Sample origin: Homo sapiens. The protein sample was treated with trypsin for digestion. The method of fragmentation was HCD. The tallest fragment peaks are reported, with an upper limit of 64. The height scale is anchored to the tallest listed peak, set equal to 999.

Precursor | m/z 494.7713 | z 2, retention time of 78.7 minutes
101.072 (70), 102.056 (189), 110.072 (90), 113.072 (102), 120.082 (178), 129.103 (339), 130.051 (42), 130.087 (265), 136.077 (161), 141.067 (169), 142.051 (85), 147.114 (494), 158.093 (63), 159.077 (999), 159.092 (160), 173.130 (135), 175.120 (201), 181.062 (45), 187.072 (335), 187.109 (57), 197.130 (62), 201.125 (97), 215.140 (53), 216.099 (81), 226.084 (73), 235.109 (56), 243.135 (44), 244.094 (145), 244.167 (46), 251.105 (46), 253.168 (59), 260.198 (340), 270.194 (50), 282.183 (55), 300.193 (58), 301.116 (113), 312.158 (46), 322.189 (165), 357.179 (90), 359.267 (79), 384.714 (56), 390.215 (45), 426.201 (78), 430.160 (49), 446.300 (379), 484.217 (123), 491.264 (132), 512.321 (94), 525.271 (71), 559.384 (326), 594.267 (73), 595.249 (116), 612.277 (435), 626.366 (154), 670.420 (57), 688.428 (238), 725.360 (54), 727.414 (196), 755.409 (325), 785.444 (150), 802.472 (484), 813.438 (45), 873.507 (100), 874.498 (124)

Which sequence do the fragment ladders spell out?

With a charge of 2+, the precursor at m/z 494.7713 amounts to 987.528 Da as a neutral molecule.

Start at 19.018 (water plus a proton) and follow the y series from the C-terminus:
y1 147.114: +128.096 = K
y2 260.198: +113.084 = L/I
y3 359.267: +99.069 = V
y4 446.300: +87.033 = S
y5 559.384: +113.084 = L/I
y6 688.428: +129.044 = E
y7 802.472: +114.044 = N
y8 873.507: +71.035 = A
From the end of the y ladder to the whole peptide (MH+): 115.03 = perhaps D

Beginning at a proton (1.007), read the b ions from the N-terminus:
b 187.072: +186.065 = a gap (could be W, or A + D, or E + G, in either order)
b 301.116: +114.044 = N
b 430.160: +129.044 = E

Putting the steps together: [115.03]ANELSVLK. This is not a full sequence. Read L as L or I.

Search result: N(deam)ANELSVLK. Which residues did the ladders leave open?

115.03: N(deam), 115.027 by calculation
Total: 987.524 Da calculated, 987.528 Da from the precursor.

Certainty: 0.99
What each peak is: 147.114 (y1), 260.198 (y2), 359.267 (y3), 446.300 (y4), 559.384 (y5), 688.428 (y6), 802.472 (y7), 873.507 (y8), 187.072 (b2), 301.116 (b3), 430.160 (b4), 129.103 (y1-H2O), 130.087 (y1-NH3), 215.140 (y4-NH3²⁺), 670.420 (y6-H2O), 785.444 (y7-NH3), 159.077 (a2), 173.130 (LS-CO internal), 187.109 (SV internal), 201.125 (LS internal), 216.099 (NE-CO internal), 226.084 (NE-H2O internal), 243.135 (EL internal), 244.094 (NE internal), 282.183 (LSV-H2O internal), 300.193 (LSV internal), 357.179 (NEL internal), 102.056 (imm E)